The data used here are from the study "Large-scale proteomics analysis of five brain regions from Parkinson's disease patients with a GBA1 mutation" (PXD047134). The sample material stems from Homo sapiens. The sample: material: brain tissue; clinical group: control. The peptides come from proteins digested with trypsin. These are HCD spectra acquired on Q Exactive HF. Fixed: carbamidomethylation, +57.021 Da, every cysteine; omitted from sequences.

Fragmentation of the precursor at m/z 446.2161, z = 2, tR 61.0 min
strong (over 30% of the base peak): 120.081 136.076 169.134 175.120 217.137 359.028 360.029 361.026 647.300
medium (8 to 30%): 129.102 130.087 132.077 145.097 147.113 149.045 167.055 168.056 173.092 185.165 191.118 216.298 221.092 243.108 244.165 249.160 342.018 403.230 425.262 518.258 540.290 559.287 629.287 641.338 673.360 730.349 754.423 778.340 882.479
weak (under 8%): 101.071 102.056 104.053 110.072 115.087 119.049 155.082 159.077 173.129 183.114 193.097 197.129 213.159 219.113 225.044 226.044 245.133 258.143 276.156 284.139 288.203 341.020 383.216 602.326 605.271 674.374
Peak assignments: y1 at 175.120, y3 at 403.230, y4 at 518.258, y5 at 647.300, y6 at 778.340, b2 at 245.133, y5-H2O at 629.287, a2 at 217.137, Imm-E at 102.056, Imm-M at 104.053
Matches:
#1 LMEDLDR [very strong, 99%]
Mods: none; Molecular formula: C36H62N10O14S; Monoisotopic mass: 890.4168 Da; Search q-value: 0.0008; Protein: Protein S100-A6 (S100A6, P06703); Species: Homo sapiens; Neutral mass: 890.418 Da; Residues whose order the peaks leave open: L5-D6